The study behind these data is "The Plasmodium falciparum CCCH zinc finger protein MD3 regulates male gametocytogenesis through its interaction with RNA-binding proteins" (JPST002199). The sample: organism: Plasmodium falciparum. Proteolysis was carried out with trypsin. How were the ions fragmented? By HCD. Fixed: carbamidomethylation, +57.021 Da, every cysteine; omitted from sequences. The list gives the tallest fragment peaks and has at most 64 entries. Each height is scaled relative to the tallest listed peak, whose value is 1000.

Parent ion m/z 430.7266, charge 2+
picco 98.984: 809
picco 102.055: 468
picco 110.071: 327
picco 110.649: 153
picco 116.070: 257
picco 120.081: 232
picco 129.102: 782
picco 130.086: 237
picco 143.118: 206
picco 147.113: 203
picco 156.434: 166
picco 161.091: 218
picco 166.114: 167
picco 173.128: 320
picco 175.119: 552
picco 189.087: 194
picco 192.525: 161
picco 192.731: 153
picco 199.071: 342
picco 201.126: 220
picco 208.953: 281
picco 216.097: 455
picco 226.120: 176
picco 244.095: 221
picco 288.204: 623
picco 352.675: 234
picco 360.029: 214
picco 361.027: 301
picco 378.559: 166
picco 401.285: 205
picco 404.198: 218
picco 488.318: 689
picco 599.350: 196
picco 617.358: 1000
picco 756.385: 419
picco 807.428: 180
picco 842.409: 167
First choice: NEESILR (confidence 98%)
Modifications: none; Error: -1.5 ppm; Share of listed intensity explained: 37%; Bonds covered: 5 of 6; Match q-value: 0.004; Observed mass: 859.439 Da
Fragment assignments: y5+ = 617.358, y4+ = 488.318, y2+ = 288.204, y1+ = 175.119, Imm-E = 102.055, a2+ = 216.097, b2+ = 244.095, y3+ = 401.285, y5-H2O+ = 599.350